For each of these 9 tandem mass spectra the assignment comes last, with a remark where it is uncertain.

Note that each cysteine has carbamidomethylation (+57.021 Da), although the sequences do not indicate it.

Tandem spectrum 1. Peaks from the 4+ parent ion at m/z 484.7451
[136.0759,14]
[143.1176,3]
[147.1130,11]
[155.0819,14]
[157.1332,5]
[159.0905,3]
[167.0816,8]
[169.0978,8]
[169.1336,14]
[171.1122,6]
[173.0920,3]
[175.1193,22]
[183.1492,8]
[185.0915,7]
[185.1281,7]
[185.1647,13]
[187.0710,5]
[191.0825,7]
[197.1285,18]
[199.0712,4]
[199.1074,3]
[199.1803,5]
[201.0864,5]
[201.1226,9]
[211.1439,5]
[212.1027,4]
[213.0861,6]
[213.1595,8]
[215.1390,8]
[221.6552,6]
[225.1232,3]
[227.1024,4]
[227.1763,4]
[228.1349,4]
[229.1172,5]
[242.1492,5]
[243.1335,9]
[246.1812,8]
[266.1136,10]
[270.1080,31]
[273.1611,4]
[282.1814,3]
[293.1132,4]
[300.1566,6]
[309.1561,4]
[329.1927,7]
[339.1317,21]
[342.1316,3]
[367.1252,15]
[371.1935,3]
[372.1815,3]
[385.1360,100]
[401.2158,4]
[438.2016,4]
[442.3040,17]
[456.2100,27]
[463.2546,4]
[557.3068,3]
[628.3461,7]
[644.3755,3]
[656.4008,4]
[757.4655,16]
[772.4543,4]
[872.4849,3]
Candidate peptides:
#1 ELLSEYEFPGDDVPVVK, highly likely, 90%
Chemical formula: C89H134N18O30
Calculated monoisotopic mass: 1934.9513 Da
Matched intensity: 14%
Bonds covered: 6 of 16
Explained peaks:
mz,ion
147.11,y1+
246.18,y2+
442.30,y4+
221.66,y4++
656.40,y6+
463.25,y9++
243.13,b2+
225.12,b2-H2O+
215.14,a2+
136.08,immonium Y

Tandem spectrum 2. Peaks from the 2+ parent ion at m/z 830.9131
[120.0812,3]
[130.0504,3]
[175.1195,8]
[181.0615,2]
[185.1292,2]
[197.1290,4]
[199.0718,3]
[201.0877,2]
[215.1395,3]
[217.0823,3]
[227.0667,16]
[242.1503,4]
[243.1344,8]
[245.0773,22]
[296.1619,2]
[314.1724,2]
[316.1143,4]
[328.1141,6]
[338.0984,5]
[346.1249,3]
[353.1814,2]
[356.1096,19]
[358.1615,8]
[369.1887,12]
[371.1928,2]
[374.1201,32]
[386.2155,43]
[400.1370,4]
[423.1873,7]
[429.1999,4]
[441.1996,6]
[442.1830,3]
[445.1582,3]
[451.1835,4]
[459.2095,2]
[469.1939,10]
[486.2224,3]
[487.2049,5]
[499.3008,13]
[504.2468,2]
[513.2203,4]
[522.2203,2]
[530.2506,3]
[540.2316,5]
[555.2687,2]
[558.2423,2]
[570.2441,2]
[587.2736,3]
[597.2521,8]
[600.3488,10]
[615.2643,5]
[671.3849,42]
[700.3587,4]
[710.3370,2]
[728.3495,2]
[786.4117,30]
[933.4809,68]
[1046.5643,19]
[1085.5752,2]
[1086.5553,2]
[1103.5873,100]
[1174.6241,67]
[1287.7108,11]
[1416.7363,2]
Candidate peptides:
#1 EDELAGLFDATLPNR, almost certain, 99%
Chemical formula: C72H113N19O26
Calculated monoisotopic mass: 1659.8104 Da
Matched intensity: 89%
Bonds covered: 12 of 14
Explained peaks:
mz,ion
175.12,y1+
386.22,y3+
499.30,y4+
600.35,y5+
671.38,y6+
786.41,y7+
933.48,y8+
1046.56,y9+
1103.59,y10+
1174.62,y11+
1287.71,y12+
245.08,b2+
374.12,b3+
487.20,b4+
558.24,b5+
615.26,b6+
728.35,b7+
369.19,y3-NH3+
1085.58,y10-H2O+
1086.56,y10-NH3+
227.07,b2-H2O+
356.11,b3-H2O+
469.19,b4-H2O+
540.23,b5-H2O+
597.25,b6-H2O+
710.34,b7-H2O+
217.08,a2+
346.12,a3+
459.21,a4+
530.25,a5+
185.13,LA internal
197.13,TL-H2O internal
215.14,TL internal
242.15,LAG internal
243.13,EL internal
296.16,ELA-H2O internal
314.17,ELA internal
358.16,DEL internal
371.19,ELAG internal
429.20,DELA internal
120.08,immonium F

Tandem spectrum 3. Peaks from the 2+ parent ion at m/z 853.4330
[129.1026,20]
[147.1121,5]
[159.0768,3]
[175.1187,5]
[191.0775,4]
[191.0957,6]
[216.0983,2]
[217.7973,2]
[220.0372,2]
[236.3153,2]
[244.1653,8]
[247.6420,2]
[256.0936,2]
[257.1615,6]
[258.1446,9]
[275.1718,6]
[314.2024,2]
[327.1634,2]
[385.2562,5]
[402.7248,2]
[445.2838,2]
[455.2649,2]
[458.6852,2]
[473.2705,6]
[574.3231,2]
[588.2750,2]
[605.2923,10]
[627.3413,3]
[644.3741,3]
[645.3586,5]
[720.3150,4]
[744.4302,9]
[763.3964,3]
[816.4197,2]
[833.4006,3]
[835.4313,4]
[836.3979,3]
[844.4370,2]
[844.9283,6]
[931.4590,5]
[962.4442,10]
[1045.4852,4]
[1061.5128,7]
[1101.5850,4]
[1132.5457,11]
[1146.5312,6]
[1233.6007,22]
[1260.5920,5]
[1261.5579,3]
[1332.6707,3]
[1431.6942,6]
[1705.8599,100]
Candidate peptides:
#1 KSGTVTAVELDTNDQK, almost certain, 99%
Chemical formula: C70H120N20O29
Calculated monoisotopic mass: 1704.8530 Da
Matched intensity: 74%
Bonds covered: 10 of 15
Explained peaks:
mz,ion
147.11,y1+
275.17,y2+
605.29,y5+
720.32,y6+
833.40,y7+
962.44,y8+
1061.51,y9+
1132.55,y10+
1233.60,y11+
1332.67,y12+
473.27,b5+
574.32,b6+
645.36,b7+
744.43,b8+
1101.59,b11+
1431.69,b14+
129.10,y1-H2O+
257.16,y2-H2O+
258.14,y2-NH3+
455.26,b5-H2O+
627.34,b7-H2O+
844.44,prec-H2O++
844.93,prec-NH3++
1705.86,prec+

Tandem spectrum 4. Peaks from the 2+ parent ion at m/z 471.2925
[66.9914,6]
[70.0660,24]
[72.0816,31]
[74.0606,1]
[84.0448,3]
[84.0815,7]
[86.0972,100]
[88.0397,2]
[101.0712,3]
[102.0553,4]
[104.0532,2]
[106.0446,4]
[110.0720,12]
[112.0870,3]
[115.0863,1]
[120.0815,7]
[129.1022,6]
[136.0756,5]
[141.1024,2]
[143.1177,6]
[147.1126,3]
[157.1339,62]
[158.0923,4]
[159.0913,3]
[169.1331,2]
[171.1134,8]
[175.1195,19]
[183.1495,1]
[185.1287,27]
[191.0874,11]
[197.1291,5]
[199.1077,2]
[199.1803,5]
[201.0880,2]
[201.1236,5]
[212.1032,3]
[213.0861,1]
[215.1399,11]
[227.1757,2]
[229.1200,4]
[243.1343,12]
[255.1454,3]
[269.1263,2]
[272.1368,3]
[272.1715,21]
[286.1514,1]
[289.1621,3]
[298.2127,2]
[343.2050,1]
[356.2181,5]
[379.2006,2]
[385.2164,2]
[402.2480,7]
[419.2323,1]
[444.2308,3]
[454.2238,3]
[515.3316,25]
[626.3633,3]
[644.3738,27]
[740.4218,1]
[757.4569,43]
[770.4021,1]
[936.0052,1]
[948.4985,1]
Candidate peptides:
#1 AILELLNR, almost certain, 99%
Chemical formula: C42H76N12O12
Calculated monoisotopic mass: 940.5706 Da
Matched intensity: 64%
Bonds covered: 6 of 7
Explained peaks:
mz,ion
175.12,y1+
289.16,y2+
402.25,y3+
515.33,y4+
644.37,y5+
757.46,y6+
185.13,b2+
298.21,b3+
158.09,y1-NH3+
272.14,y2-NH3+
385.22,y3-NH3+
626.36,y5-H2O+
157.13,a2+
199.18,IL-CO internal
215.14,LE-CO internal
227.18,IL internal
243.13,LE internal
356.22,ILE internal
84.04,immonium E-H2O
86.10,immonium L/I
102.06,immonium E
112.09,immonium R-NH3

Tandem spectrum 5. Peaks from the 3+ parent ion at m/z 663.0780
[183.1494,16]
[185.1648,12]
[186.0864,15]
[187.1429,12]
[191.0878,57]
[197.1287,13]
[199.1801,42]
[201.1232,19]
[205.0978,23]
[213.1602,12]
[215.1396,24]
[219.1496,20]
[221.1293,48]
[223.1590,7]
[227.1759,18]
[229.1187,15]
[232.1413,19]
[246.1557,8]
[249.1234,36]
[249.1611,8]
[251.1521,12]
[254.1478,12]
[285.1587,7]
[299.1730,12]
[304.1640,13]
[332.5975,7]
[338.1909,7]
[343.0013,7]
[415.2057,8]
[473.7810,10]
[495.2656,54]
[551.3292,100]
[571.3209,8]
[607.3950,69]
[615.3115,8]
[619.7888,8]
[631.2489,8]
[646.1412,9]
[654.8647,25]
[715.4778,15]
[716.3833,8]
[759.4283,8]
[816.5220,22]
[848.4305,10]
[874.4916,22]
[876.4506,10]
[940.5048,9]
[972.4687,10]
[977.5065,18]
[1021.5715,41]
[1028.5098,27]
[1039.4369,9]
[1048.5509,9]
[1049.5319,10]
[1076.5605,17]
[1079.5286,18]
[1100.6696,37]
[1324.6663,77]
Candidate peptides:
#1 DGLIYLVIAVAIIYIPIK, about even, 60%
Explained peaks:
mz,ion
607.40,y11++

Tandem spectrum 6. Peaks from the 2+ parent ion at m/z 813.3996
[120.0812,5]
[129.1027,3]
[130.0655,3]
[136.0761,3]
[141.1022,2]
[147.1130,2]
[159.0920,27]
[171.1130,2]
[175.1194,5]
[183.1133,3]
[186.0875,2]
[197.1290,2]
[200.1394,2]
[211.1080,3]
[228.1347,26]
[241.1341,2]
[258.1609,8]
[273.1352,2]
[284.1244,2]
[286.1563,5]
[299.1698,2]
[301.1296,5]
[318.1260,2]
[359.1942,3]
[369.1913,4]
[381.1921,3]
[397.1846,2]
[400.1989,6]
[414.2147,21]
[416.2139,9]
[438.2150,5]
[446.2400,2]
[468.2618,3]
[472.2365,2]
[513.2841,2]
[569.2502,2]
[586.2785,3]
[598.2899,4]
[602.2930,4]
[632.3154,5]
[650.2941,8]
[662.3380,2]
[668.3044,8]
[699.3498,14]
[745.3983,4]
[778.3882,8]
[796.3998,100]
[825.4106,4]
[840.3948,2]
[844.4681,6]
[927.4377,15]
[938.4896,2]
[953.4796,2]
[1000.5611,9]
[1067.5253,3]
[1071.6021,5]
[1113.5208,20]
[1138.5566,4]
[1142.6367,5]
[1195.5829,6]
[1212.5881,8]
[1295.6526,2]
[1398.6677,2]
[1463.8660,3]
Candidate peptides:
#1 INWVWMPPWGPDK, almost certain, 99%
Chemical formula: C80H108N18O17S
Calculated monoisotopic mass: 1624.7861 Da
Matched intensity: 67%
Bonds covered: 8 of 12
Explained peaks:
mz,ion
147.11,y1+
359.19,y3+
416.21,y4+
602.29,y5+
796.40,y7+
1113.52,y9+
1212.59,y10+
1398.67,y11+
228.13,b2+
414.21,b3+
513.28,b4+
129.10,y1-H2O+
778.39,y7-H2O+
598.29,y10-NH3++
211.11,b2-NH3+
397.18,b3-NH3+
200.14,a2+
258.16,WV-CO internal
273.14,NW-CO internal
286.16,WV internal
301.13,NW internal
318.13,WM internal
381.19,PPW internal
400.20,NWV internal
438.22,PPWG internal
472.24,WVW internal
586.28,NWVW internal
650.29,PPWGPD internal
159.09,immonium W

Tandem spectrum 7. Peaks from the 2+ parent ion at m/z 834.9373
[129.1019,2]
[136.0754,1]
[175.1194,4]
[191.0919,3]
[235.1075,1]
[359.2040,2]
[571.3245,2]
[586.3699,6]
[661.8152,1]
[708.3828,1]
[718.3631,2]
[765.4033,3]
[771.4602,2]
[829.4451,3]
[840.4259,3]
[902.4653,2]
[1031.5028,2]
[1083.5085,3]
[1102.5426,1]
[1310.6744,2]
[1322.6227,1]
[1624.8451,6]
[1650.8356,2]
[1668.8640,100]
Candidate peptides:
#1 TTRPTPADQDGAAVLR, highly likely, 90%
Chemical formula: C69H117N23O25
Calculated monoisotopic mass: 1667.8591 Da
Matched intensity: 80%
Bonds covered: 4 of 15
Explained peaks:
mz,ion
175.12,y1+
586.37,y6+
829.45,y8+
1310.67,y13+
359.20,b3+
840.43,b8+
1083.51,b10+
1668.86,prec+

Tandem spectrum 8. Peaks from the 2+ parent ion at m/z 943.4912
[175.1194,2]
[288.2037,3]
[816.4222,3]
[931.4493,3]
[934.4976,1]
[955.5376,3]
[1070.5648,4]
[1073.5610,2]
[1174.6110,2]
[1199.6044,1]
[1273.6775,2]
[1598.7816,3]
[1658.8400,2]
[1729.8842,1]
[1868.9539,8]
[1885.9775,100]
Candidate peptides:
#1 RAPLFAALDDEQAAELR, highly likely, 90%
Chemical formula: C82H132N24O27
Calculated monoisotopic mass: 1884.9694 Da
Matched intensity: 89%
Bonds covered: 7 of 16
Explained peaks:
mz,ion
175.12,y1+
288.20,y2+
816.42,y7+
931.45,y8+
1658.84,y15+
1729.88,y16+
955.54,b9+
1070.56,b10+
1199.60,b11+
1598.78,b15+
1885.98,prec+

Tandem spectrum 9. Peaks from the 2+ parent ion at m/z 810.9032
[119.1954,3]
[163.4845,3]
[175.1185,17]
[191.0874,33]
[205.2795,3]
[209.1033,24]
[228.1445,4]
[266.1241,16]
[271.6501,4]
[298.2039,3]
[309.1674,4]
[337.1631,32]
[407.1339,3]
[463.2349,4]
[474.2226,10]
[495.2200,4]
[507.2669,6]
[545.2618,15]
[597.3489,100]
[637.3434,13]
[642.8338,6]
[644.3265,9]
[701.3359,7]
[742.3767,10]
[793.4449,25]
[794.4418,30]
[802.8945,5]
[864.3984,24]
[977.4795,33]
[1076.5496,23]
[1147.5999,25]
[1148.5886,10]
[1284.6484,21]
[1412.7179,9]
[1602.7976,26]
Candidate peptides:
#1 HAGAHAVLYTGGSHSR, almost certain, 99%
Chemical formula: C69H105N25O21
Calculated monoisotopic mass: 1619.7917 Da
Matched intensity: 50%
Bonds covered: 10 of 15
Explained peaks:
mz,ion
175.12,y1+
701.34,y7+
864.40,y8+
977.48,y9+
1076.55,y10+
1147.60,y11+
1284.65,y12+
642.83,y12++
1412.72,y14+
742.38,y15++
209.10,b2+
266.12,b3+
337.16,b4+
474.22,b5+
545.26,b6+
644.33,b7+
309.17,a4+

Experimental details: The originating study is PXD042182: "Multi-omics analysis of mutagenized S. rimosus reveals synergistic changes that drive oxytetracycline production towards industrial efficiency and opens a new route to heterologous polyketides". Taxonomy: Streptomyces rimosus subsp. rimosus. Peptides were generated by digestion with trypsin. The instrument in this experiment was Q Exactive HF. Peaks come from MaxQuant's processed lists, in which most multiply charged fragments are given as 1+.